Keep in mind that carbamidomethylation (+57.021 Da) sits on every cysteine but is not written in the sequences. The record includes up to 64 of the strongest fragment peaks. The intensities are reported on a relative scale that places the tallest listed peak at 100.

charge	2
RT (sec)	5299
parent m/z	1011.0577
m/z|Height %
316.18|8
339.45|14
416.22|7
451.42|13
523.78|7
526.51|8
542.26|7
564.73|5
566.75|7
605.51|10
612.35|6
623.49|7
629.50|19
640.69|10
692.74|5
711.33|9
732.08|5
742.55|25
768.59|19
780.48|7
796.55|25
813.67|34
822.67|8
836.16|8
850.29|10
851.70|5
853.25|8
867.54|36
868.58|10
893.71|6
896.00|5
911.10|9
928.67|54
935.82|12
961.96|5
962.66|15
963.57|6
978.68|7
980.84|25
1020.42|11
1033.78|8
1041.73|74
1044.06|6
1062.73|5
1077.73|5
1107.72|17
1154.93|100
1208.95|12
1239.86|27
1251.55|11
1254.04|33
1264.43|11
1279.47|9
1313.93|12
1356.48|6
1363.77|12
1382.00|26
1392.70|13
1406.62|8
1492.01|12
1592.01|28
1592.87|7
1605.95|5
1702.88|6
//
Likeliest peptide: SDLNPIQVIIDAIVNSGPR
Estimated confidence: 99%
Modified residues: none; Chemical formula: C88H149N25O29; Calculated monoisotopic mass: 2020.0953 Da; Precursor mass error: +2.7 ppm; Bonds covered: 12 of 18; Termini: one end was not made by the enzyme; Residues whose order the peaks leave open: S1-L3, P5-I6, S16-R19
Peak labels: 316.18 is b3; 416.22 is y4; 623.49 is b6-NH3; 629.50 is y6; 640.69 is b6; 742.55 is y7; 768.59 is b7; 796.55 is y8-NH3 or y15++; 813.67 is y8; 867.54 is b8; 868.58 is b8 isotope; 928.67 is y9; 962.66 is b9-H2O; 980.84 is b9; 1041.73 is y10; 1154.93 is y11; 1208.95 is b11; 1254.04 is y12; 1382.00 is y13; 1392.70 is b13; 1492.01 is b14; 1592.01 is y15; 1592.87 is y15 isotope; 1605.95 is b15

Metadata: Organism(s): Arabidopsis thaliana. The sample was digested using trypsin. Note that the data were acquired on LTQ Orbitrap Elite with CID fragmentation. Fragment masses are of low resolution, good to about 0.5 m/z.